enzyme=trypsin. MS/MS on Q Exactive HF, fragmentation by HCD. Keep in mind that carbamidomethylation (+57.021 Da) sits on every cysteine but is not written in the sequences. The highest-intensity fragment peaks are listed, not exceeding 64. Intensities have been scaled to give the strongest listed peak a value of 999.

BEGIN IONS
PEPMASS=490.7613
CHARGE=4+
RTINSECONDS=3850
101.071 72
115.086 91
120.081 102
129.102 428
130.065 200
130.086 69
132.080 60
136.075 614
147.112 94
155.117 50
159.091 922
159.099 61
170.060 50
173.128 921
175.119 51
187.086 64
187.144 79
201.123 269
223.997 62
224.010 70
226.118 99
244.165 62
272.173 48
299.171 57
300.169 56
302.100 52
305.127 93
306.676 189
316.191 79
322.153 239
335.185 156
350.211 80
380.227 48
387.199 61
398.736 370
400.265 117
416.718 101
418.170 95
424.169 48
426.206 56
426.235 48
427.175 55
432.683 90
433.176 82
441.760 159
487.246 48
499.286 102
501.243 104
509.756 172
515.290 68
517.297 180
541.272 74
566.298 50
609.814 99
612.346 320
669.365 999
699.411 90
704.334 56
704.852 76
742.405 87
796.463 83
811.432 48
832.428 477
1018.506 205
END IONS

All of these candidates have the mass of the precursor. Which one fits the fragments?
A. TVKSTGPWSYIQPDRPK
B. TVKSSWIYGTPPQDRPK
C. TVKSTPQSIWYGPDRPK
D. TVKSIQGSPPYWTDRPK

The answer is C. Matching b and y ions: 8 for A, 5 for B, 17 for C and 6 for D.

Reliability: 0.99
Matched peaks:
147.112 y1
244.165 y2
400.265 y3
515.290 y4
612.346 y5
306.676 y5 2+
669.365 y6
335.185 y6 2+
832.428 y7
416.718 y7 2+
1018.506 y8
509.756 y8 2+
566.298 y9 2+
609.814 y10 2+
201.123 b2
517.297 b5
742.405 b7
129.102 y1-H2O
130.086 y1-NH3
501.243 y8-NH3 2+
499.286 b5-H2O
811.432 b8-H2O
173.128 a2
226.118 internal PQ
272.173 internal IW-CO
300.169 internal IW
387.199 internal SIW
426.206 internal GPDR
426.235 internal PQSI
101.071 Imm-Q
136.075 Imm-Y
159.091 Imm-W